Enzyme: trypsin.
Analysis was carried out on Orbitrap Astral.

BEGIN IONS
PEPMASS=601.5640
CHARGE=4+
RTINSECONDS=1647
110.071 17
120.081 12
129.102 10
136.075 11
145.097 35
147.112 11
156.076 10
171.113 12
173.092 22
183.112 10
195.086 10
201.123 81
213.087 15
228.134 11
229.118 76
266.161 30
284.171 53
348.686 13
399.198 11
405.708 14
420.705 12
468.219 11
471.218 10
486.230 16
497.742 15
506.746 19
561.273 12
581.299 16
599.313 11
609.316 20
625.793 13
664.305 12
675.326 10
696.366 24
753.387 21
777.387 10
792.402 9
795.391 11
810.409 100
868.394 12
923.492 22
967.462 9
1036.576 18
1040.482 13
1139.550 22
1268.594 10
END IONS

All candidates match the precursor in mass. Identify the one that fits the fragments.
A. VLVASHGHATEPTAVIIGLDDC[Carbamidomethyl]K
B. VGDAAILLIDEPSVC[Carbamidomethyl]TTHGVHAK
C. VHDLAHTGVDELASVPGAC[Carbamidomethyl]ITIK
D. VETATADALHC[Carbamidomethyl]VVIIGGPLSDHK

Answer D: VETATADALHC[Carbamidomethyl]VVIIGGPLSDHK.

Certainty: 0.99
Fragment assignments: y1 at 147.112 | y2 at 284.171 | y3 at 399.198 | y4 at 486.230 | y5 at 599.313 | y6 at 696.366 | y6(2+) at 348.686 | y7 at 753.387 | y8 at 810.409 | y8(2+) at 405.708 | y9 at 923.492 | y10 at 1036.576 | b2 at 229.118 | b12 at 1268.594 | y1-18 at 129.102 | y2-18 at 266.161 | y4-18 at 468.219 | y5-18 at 581.299 | y8-18 at 792.402 | b12-18(2+) at 625.793 | b13-18(2+) at 675.326 | a2 at 201.123 | int(TA-28) at 145.097 | int(IG) at 171.113 | int(TA) at 173.092 | int(IGG) at 228.134 | H immonium at 110.071